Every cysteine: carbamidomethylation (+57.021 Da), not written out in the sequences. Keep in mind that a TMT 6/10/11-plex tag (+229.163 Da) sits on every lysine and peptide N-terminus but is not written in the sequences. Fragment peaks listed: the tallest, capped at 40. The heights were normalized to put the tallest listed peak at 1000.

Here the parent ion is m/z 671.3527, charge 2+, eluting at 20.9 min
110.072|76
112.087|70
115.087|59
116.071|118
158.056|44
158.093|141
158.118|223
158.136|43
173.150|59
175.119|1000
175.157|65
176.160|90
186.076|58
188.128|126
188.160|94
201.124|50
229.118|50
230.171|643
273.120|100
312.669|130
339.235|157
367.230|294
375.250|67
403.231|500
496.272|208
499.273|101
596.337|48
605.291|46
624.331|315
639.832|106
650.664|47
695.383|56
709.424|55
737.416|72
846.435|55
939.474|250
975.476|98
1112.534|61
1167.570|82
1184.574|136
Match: HEQISDLDR (0.99)
Molecular formula: C53[13C]4H93N16[15N]O20; Bonds covered: 6 of 8; Precursor neutral mass: 1340.691 Da
Ions assigned: H immonium (110.07) | R-NH3 immonium (112.09) | y(1)-NH3 (158.09) | y(1) (175.12) | internal IS (201.12) | internal DL (229.12) | tag ion (230.17) | y(2)-NH3 (273.12) | a(1) (339.24) | b(1) (367.23) | y(3) (403.23) | b(2) (496.27) | a(3) (596.34) | y(5) (605.29) | b(3) (624.33) | a(4) (709.42) | b(4) (737.42) | y(7) (846.44) | b(6) (939.47) | y(8) (975.48)

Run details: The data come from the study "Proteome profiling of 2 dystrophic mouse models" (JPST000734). Species: Mus musculus. The sample: strain: C57BL/6 background; material: tibialis anterior muscle; health: mixed: healthy and Duchenne muscular dystrophy models; time: 16 weeks of age; multiplexed genotypes: wild type, mdx, mdx52 (3 mice each); fraction: IEF fraction 47. Cleavage enzyme: trypsin. These are HCD spectra acquired on Q Exactive.